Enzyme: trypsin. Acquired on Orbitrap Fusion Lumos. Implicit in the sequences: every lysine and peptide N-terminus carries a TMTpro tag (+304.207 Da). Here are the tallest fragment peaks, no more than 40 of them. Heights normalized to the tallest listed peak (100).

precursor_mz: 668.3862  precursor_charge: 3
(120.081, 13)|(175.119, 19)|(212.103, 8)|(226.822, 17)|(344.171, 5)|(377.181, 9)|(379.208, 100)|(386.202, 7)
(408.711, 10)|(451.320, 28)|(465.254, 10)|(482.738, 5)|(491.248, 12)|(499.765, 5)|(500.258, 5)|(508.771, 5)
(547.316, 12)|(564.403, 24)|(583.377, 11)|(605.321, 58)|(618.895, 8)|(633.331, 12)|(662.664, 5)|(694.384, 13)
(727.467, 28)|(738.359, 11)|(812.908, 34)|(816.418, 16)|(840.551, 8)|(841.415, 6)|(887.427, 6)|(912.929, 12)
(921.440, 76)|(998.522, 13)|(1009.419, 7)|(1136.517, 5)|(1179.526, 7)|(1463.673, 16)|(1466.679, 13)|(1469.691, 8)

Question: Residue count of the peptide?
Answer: The peptide has 12 residues.

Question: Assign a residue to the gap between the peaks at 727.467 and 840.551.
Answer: The residue matching the gap of 113.084 is leucine or isoleucine (L/I), residue mass 113.084.

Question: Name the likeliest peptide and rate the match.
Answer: EGNPNLSFIYLK
Posterior probability: 99%
Alternative assignments: nothing close

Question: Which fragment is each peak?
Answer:
y1+	451.320
y2+	564.403
y3+	727.467
y4+	840.551
b3+	605.321
b5+	816.418
b7-H2O+	998.522
imm. F	120.081

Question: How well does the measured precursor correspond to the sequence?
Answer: Against the calculated m/z of 668.3868, the error is -0.8 ppm.

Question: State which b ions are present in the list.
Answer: b3 and b5.

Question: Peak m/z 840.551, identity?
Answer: Peak at m/z 840.551, assigned y4+: the last 4 residues (IYLK), charge 1+.

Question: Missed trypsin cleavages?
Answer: No site was missed.